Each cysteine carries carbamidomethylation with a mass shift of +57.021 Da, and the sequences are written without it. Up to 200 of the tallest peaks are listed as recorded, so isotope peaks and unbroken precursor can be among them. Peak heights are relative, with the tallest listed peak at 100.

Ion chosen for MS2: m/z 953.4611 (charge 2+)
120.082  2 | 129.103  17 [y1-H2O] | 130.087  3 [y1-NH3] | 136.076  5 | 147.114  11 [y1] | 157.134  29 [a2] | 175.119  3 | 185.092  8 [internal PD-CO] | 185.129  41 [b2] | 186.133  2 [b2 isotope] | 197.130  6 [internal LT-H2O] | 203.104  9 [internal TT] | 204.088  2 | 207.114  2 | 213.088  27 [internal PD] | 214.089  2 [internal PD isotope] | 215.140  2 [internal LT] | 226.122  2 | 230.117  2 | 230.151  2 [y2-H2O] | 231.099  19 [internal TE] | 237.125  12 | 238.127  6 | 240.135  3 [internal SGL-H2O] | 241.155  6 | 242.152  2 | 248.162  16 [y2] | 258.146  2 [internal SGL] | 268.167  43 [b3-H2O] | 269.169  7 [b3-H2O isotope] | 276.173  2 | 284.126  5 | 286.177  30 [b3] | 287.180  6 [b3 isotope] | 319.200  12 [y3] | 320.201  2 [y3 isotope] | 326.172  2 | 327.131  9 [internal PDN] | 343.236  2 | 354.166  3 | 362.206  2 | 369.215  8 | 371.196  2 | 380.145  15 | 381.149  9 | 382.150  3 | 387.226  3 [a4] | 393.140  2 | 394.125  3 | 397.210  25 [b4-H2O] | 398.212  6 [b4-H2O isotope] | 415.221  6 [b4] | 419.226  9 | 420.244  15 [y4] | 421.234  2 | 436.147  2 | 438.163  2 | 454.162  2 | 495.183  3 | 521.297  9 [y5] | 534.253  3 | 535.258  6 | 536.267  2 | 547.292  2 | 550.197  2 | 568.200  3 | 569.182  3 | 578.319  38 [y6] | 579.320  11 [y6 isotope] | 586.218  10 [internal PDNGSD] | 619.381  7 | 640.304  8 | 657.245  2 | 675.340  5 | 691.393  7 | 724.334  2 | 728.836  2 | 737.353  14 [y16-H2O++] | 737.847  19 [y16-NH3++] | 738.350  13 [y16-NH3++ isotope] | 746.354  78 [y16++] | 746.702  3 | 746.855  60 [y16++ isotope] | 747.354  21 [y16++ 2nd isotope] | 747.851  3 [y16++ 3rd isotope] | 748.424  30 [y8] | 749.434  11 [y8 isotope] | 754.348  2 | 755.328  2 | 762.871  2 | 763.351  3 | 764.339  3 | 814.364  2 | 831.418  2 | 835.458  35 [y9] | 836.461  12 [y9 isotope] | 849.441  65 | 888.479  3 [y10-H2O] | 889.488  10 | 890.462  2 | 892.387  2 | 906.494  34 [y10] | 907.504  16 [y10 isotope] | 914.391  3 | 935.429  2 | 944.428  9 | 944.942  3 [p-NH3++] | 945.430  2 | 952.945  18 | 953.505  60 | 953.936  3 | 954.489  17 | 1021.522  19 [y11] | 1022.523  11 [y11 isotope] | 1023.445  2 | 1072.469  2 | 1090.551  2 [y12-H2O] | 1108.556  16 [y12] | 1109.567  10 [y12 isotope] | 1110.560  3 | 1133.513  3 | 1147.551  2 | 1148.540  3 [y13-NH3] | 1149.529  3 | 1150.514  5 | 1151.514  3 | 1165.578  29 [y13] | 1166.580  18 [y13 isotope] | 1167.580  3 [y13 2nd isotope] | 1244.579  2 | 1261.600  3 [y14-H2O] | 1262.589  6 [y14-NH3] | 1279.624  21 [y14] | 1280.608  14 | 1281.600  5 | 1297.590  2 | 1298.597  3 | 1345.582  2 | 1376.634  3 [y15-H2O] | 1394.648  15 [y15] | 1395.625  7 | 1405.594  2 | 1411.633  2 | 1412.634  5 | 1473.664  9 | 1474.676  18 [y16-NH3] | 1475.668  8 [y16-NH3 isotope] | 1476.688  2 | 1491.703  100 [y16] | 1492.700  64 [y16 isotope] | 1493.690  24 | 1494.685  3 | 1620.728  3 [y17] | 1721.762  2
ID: ALTEPDNGSDASGLGTTATK
Est. probability: 99%
Other contenders: none
Modifications: none
Formula: C77H128N22O34
Precursor error: +5.9 ppm
Cleavages seen: 17 of 19
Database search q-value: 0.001
Neutral mass: 1904.908 Da
Cleavage: one end was not made by the enzyme
Order not fixed by the main ion series: A1-L2, G13-L14

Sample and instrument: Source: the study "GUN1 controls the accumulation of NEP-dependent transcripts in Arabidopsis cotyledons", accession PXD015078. Sample: Arabidopsis thaliana. Experimental condition: strain: Col-0; genotype: wild type; material: seedlings (cotyledons); treatment: lincomycin; time: 6 days after sowing; extract: soluble protein fraction. Enzyme: trypsin. Which instrument? Q Exactive.